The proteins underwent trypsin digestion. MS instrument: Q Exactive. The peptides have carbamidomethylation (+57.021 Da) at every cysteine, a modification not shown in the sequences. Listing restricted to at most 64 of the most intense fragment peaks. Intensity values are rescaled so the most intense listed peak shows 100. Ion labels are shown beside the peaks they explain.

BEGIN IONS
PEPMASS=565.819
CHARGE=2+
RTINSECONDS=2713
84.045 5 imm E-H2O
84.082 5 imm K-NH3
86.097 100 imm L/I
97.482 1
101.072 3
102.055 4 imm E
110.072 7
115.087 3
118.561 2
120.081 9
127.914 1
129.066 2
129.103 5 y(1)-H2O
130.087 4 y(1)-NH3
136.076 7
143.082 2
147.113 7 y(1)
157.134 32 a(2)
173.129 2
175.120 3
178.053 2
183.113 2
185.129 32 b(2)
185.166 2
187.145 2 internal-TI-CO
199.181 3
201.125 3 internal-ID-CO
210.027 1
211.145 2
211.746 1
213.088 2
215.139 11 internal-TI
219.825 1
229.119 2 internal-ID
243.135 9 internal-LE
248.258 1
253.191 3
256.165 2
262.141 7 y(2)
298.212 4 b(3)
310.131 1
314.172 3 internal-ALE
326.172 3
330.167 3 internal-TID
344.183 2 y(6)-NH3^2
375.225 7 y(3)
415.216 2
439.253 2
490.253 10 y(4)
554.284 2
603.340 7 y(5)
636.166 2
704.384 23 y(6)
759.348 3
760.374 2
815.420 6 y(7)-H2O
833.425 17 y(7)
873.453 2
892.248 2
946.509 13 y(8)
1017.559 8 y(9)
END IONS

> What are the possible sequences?
LALETIDLDK
Conf.: very high, 99%